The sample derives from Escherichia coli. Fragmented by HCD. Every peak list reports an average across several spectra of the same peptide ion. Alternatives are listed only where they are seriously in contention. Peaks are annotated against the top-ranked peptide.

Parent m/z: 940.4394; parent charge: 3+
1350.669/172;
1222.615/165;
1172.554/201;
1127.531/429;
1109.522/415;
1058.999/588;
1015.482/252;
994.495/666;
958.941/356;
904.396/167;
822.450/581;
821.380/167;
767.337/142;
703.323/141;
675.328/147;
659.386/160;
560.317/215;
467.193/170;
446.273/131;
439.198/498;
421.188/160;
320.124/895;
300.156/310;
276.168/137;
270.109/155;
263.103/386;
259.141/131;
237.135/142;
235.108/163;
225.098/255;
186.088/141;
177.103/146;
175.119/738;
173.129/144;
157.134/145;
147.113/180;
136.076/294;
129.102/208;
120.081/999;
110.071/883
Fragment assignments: 175.119 = y1 | 276.168 = y2 | 446.273 = y4 | 560.317 = y5 | 659.386 = y6 | 822.450 = y7 | 994.495 = y9 | 1109.522 = y10 | 1222.615 = y11 | 1350.669 = y12 | 821.380 = y15++ | 958.941 = y18++ | 1015.482 = y19++ | 1058.999 = y20++ | 1127.531 = y21++ | 263.103 = b2 | 320.124 = b3 | 467.193 = b4 | 703.323 = b6 | 259.141 = y2-NH3 | 235.108 = a2 | 439.198 = a4 | 675.328 = a6 | 186.088 = internal NA | 225.098 = internal HS | 237.135 = internal VH | 110.071 = Imm-H | 120.081 = Imm-F | 136.076 = Imm-Y
Likeliest peptide: FDGFVHSIGFAPGDQLDGDYVNAVTR + a sodium ion in place of a proton (+21.982 Da) (site open)
P(correct): 0.99
Also possible: n/a
Taxon: Escherichia coli